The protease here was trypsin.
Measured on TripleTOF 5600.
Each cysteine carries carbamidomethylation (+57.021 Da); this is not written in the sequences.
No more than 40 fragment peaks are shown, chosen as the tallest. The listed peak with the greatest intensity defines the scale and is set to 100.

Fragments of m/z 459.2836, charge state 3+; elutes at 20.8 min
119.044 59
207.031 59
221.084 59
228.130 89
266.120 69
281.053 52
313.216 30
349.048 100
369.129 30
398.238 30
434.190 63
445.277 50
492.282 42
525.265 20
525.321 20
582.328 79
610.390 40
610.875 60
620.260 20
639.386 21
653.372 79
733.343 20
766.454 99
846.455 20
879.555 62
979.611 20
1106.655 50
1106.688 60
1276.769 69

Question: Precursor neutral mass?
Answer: Computed: 1374.829 Da. Method: (m/z − 1.00728) × 3.

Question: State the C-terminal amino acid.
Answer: K (lysine).

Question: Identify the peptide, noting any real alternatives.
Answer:
* VGLGAVLIAHGLQK (0.99)

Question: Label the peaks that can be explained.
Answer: 445.277 is y4+, 582.328 is y5+, 653.372 is y6+, 766.454 is y7+, 879.555 is y8+, 525.321 is y10++, 1106.655 is y11+, 1276.769 is y13+, 398.238 is b5+, 610.390 is b7+, 228.130 is internal GLG, 266.120 is internal AHG

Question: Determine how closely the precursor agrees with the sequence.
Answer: We calculate m/z 459.2855, so the error is -4.2 ppm.

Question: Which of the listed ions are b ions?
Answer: b5 and b7.